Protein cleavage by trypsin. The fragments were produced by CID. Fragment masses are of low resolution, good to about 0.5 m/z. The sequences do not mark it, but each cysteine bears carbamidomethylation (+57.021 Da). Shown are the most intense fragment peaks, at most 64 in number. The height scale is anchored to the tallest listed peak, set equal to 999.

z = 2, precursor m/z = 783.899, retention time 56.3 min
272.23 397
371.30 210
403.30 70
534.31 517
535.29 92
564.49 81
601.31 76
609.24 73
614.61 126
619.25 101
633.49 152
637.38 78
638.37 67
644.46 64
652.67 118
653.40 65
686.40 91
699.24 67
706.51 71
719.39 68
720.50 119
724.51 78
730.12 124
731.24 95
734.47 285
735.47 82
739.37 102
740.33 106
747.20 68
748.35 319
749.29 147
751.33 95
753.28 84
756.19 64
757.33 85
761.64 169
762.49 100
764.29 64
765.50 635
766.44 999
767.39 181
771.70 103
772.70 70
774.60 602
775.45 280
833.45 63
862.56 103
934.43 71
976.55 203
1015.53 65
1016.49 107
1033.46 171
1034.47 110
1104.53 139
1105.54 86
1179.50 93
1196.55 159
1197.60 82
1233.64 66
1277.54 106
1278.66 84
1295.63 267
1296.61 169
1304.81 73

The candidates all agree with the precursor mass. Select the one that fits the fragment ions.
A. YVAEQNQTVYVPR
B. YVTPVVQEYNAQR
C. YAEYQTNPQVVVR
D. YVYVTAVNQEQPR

A - YVAEQNQTVYVPR. A count of matched b and y ions gives 16 for A, 2 for B, 1 for C and 5 for D.

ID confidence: high
Interpreted peaks:
272.23	y2
371.30	y3
534.31	y4
535.29	y4 M+1
633.49	y5
734.47	y6
735.47	y6 M+1
774.60	precursor-H2O++
833.45	b7
862.56	y7
934.43	b8
976.55	y8
1015.53	b9-H2O
1016.49	b9-NH3
1033.46	b9
1034.47	b9 M+1
1104.53	y9
1105.54	y9 M+1
1179.50	b10-NH3
1196.55	b10
1197.60	b10 M+1
1233.64	y10
1277.54	b11-H2O
1295.63	b11
1296.61	b11 M+1
1304.81	y11